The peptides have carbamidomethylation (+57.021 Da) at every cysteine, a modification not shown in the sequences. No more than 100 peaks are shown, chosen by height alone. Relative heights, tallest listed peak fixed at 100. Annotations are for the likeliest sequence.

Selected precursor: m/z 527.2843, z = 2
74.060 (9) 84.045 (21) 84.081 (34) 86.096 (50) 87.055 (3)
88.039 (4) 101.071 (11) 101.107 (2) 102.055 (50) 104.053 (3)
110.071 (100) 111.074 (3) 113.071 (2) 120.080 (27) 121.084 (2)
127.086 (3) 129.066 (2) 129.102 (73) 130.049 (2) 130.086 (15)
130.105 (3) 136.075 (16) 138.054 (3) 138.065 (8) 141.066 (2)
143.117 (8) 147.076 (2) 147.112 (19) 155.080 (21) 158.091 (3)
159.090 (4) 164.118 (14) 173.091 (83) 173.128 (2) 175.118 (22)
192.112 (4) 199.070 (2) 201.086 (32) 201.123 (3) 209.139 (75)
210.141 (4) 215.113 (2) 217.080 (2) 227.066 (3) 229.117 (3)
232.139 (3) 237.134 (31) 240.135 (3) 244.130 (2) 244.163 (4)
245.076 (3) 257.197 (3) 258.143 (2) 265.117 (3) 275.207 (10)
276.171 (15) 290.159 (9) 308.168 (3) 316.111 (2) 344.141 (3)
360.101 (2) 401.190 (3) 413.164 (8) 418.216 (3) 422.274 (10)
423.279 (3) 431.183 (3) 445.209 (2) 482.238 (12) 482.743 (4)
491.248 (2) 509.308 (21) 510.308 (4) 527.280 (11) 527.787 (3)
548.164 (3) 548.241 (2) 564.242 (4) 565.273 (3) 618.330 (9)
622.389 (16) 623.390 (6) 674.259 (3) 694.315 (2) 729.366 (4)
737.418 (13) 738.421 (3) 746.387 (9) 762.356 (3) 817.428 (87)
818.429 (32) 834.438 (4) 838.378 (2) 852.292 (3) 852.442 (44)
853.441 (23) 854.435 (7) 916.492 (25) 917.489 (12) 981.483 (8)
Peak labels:
y1 175.118
y3 418.216
y5 618.330
y6 746.387
y7 817.428
y8 916.492
b2 237.134
b3 308.168
y1-NH3 158.091
y3-NH3 401.190
y6-NH3 729.366
b3-H2O 290.159
a2 209.139
precursor 2+ 527.280
int. SIG 258.143
imm(Q-NH3) 84.045
imm(L/I) 86.096
imm(Q) 101.071
imm(H) 110.071
imm(W) 159.090
imm(H) isotope 111.074
a2 isotope 210.141
y7 isotope 818.429
y8 isotope 917.489
Suggested sequence: HVAQSIGWR, probability 98%
Modifications: none | Chemical formula: C47H72N16O12 | Calculated monoisotopic mass: 1052.5516 Da | Explained intensity: 42% | Bond coverage: 6 of 8 | Precursor neutral mass: 1052.554 Da | Order not fixed by the main ion series: S5-I6, G7-W8

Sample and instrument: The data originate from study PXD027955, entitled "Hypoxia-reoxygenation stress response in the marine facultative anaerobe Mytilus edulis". The sample was obtained from Mytilus edulis. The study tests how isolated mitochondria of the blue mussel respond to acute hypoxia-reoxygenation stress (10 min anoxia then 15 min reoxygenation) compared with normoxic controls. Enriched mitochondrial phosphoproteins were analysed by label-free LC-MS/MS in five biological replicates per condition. The sample: material: digestive gland mitochondria; extract: phosphoprotein enrichment; treatment: normoxic control. The digest was prepared with trypsin. The instrument in this experiment was Q Exactive.